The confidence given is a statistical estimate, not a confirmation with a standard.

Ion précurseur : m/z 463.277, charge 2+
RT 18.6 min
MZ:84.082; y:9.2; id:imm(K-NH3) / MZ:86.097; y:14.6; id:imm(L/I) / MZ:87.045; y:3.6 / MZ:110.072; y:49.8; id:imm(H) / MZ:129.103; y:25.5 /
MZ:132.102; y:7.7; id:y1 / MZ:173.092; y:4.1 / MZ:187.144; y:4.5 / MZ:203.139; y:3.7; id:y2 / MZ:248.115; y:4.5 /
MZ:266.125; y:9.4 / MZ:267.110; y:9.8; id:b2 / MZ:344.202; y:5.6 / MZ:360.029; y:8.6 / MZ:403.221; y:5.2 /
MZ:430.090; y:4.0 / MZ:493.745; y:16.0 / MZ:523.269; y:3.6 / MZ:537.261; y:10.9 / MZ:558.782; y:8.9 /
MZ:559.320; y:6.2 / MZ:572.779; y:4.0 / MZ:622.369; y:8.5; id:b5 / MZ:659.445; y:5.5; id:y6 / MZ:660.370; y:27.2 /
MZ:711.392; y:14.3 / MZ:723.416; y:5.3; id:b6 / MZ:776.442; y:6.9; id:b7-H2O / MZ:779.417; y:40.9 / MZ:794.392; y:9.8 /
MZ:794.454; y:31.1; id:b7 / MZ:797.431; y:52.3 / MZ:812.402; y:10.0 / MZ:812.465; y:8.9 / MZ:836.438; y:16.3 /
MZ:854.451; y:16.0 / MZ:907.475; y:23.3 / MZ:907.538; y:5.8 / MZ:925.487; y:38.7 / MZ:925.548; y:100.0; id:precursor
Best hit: HEKVKTAL, 0.98
Molecular formula: C41H72N12O12; Bonds covered: 4 of 7; Protein match: Calcitonin gene-related peptide type 1 receptor (CALCRL, Q16602); Location: 132-139; Protein's organism: Homo sapiens; Precursor neutral mass: 924.539 Da
Likely co-fragmented peptide: AGHTRPSSL, 2+, precursor 463.25. Ions: b3 266.125, y4 403.221, y5 559.320, y6 660.370, b8 794.392, y7 797.431, y8 854.451

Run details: The sample derives from Homo sapiens. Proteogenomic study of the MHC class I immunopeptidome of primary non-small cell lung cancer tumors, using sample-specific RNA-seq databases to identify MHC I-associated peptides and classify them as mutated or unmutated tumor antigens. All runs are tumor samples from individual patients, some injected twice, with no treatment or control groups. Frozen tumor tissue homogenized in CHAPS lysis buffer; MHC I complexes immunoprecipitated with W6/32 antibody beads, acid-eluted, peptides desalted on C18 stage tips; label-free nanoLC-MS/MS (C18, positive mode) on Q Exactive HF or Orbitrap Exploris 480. The sample: material: lung tumor tissue; clinical group: non-small cell lung carcinoma; extract: MHC class I immunoprecipitation (W6/32), eluted peptides. The peptides were not produced by a protease digestion step.